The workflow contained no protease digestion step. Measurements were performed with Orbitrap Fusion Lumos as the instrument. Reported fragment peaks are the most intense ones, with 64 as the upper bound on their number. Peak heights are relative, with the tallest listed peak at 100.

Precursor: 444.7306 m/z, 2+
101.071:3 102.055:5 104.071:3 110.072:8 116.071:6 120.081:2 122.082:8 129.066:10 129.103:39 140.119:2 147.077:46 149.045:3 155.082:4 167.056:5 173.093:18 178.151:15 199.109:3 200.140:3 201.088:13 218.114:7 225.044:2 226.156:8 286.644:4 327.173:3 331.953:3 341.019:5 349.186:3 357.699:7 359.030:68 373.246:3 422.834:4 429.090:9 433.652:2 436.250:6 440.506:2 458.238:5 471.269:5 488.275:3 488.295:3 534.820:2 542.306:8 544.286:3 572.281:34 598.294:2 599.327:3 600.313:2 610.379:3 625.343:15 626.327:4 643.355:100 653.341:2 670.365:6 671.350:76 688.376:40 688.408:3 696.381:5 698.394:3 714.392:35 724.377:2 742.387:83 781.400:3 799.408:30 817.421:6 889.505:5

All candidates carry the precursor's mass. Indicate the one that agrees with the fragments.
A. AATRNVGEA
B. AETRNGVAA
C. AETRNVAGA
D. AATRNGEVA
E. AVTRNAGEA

C: AETRNVAGA.

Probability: 99%
Fragment ions: [(643.355, "a6"), (742.387, "b7"), (671.350, "b6"), (147.077, "y2"), (688.376, "y7"), (714.392, "a7"), (572.281, "b5"), (799.408, "b8"), (173.093, "a2"), (201.088, "b2"), (129.066, "y2-H2O"), (218.114, "y3"), (817.421, "y8"), (670.365, "y7-H2O"), (458.238, "b4"), (471.269, "TRNV internal"), (102.055, "imm E"), (286.644, "b5^2"), (327.173, "b6-H2O^2"), (544.286, "a5"), (781.400, "b8-H2O"), (724.377, "b7-H2O"), (653.341, "b6-H2O")]